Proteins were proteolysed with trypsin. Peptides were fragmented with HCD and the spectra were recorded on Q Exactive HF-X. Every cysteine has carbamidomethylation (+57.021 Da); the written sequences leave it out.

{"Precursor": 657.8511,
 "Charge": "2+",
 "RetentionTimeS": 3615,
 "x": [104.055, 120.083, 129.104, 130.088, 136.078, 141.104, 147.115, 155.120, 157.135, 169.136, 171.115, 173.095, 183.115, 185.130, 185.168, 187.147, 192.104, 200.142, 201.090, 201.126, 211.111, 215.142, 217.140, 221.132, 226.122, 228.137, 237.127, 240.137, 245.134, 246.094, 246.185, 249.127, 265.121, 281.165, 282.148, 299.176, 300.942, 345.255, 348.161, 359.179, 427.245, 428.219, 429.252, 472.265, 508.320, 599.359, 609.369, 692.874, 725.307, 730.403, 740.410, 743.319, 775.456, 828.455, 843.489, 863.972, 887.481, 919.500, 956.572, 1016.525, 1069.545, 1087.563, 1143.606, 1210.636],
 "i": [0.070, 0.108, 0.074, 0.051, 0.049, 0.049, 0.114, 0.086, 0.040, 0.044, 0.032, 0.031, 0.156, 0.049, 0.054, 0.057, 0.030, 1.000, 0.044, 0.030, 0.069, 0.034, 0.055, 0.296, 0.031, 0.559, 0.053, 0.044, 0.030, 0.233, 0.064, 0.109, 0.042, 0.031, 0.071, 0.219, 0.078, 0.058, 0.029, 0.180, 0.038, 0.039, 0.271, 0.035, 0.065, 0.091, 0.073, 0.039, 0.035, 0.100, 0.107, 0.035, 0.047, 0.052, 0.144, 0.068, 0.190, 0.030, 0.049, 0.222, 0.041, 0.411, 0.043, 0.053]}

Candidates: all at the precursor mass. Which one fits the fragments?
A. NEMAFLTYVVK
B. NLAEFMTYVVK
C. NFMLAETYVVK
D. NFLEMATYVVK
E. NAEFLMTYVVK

Select B (NLAEFMTYVVK).

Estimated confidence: confident
Ions assigned:
200.142,a2
228.137,b2
1087.563,y9
1016.525,y8
299.176,b3
887.481,y7
147.115,y1
120.083,Imm-F
740.410,y6
129.104,y1-18
609.369,y5
282.148,b3-17
104.055,Imm-M
211.111,b2-17
508.320,y4
246.185,y2
345.255,y3
237.127,int. TY-28
130.088,y1-17
136.078,Imm-Y
185.130,int. LA
201.090,int. AE
265.121,int. TY
1069.545,y9-18
157.135,int. LA-28
428.219,b4
281.165,b3-18
173.095,int. AE-28
348.161,int. AEF